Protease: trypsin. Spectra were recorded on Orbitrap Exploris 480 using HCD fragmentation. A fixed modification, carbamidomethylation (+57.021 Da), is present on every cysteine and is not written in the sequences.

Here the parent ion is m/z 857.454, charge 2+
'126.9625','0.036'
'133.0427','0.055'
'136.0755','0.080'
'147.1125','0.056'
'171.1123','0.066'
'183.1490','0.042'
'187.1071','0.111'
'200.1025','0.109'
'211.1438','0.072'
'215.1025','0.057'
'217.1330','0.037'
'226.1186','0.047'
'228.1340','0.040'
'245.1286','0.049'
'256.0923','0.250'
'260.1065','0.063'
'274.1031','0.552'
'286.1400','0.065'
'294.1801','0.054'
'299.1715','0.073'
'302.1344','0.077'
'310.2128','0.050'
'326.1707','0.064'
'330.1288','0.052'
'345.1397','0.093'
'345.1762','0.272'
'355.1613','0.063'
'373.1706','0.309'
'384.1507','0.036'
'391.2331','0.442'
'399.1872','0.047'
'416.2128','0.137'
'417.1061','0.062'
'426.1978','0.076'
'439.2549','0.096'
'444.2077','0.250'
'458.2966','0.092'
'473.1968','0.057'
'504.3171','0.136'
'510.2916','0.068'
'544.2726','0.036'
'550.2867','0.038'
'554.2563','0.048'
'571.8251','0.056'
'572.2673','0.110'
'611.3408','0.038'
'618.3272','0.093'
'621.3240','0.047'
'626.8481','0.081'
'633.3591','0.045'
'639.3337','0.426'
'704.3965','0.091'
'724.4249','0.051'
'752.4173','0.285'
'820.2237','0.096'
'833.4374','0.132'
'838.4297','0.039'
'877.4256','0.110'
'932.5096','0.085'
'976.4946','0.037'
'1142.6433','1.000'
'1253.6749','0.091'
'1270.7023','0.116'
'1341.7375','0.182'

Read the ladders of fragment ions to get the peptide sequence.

From precursor m/z 857.454 and charge 2+, the neutral mass comes to 1712.893 Da.

y ladder, read from the C-terminal end, beginning with water plus a proton (19.018):
y1 147.1125: +128.0947 = K
y2 294.1801: +147.0676 = F
y3 391.2331: +97.0530 = P
y4 504.3171: +113.0840 = L/I
y5 633.3591: +129.0420 = E
y6 704.3965: +71.0374 = A
y7 833.4374: +129.0409 = E
y8 932.5096: +99.0722 = V
y10 1142.6433: +210.1337 = possibly L/I + P
y11 1270.7023: +128.0590 = Q
y12 1341.7375: +71.0352 = A
Remainder from the last y ion to MH+: 372.16 = perhaps W + W

The b-ion series, read from the N-terminus, with a start of 1.007 (one proton):
b? 274.1031: +273.0958 = possibly C(+57.02) + L/I, or S + W
b? 373.1706: +99.0675 = V
b? 444.2077: +71.0371 = A
b? 572.2673: +128.0596 = Q

Putting the steps together: <gap 273.0958>VAQ<gap 210.1337>VEAELPFK. This is not a full sequence. Read L as L or I.

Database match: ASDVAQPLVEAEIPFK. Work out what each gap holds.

273.0958: ASD, 273.096 by calculation
210.1337: PL, 210.137 by calculation
Its calculated mass is 1712.899 Da, and the precursor gives 1712.893.

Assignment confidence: confident, 99%
Fragment annotation: 147.1125: y1, 171.1123: internal VA, 183.1490: internal PL-28, 187.1071: internal DV-28, 200.1025: internal AQ, 211.1438: internal PL, 215.1025: internal DV, 217.1330: internal PF-28, 226.1186: internal QP, 245.1286: internal PF, 256.0923: b3-18, 274.1031: b3, 286.1400: internal DVA, 294.1801: y2, 299.1715: internal VAQ, 302.1344: internal SDV, 310.2128: internal PLV, 330.1288: internal EAE, 345.1762: a4, 355.1613: b4-18, 373.1706: b4, 391.2331: y3, 416.2128: a5, 426.1978: b5-18, 439.2549: internal PLVE, 444.2077: b5, 504.3171: y4, 510.2916: internal PLVEA, 544.2726: a6, 554.2563: b6-18, 571.8251: y10^2, 572.2673: b6, 626.8481: y11-18^2, 633.3591: y5, 639.3337: internal PLVEAE, 704.3965: y6, 833.4374: y7, 932.5096: y8, 1142.6433: y10, 1253.6749: y11-17, 1270.7023: y11, 1341.7375: y12